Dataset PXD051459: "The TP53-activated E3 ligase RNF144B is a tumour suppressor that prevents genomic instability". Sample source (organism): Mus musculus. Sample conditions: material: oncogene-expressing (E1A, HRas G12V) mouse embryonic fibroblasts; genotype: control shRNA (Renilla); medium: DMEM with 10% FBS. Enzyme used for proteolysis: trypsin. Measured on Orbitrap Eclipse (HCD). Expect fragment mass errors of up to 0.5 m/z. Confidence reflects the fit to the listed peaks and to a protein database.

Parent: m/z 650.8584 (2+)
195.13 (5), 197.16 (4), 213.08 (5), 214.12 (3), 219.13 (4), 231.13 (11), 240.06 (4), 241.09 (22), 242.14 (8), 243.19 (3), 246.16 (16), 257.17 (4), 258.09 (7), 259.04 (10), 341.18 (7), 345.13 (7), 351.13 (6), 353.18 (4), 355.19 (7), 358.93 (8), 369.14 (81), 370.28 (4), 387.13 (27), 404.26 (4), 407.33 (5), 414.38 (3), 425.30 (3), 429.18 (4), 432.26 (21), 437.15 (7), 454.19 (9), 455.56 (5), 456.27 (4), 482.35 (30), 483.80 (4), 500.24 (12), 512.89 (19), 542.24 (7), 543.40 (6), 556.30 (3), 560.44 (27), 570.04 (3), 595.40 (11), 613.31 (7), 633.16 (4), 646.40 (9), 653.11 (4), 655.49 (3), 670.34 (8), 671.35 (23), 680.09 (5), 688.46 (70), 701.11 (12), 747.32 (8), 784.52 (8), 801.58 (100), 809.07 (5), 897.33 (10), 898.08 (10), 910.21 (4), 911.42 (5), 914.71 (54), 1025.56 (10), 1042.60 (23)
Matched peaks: 246.16 is y2, 432.26 is y4, 560.44 is y5, 688.46 is y6, 801.58 is y7, 914.71 is y8, 1042.60 is y9, 259.04 is b2, 387.13 is b3, 500.24 is b4, 613.31 is b5, 542.24 is y5-H2O, 670.34 is y6-H2O, 671.35 is y6-NH3, 784.52 is y7-NH3, 1025.56 is y9-NH3, 512.89 is y9-H2O 2+, 241.09 is b2-H2O, 369.14 is b3-H2O, 482.35 is b4-H2O, 595.40 is b5-H2O, 231.13 is a2, 370.28 is b3-H2O isotope
Top hit: EEQLLQQSVVK 99%
Modified residues: none
Molecular formula: C56H97N15O20
Monoisotopic mass: 1299.7034 Da
Precursor mass error: -0.9 ppm
Backbone bonds with an ion: 7 of 10
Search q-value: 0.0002
Protein's organism: Mus musculus
Order not fixed by the main ion series: S8-V9, V10-K11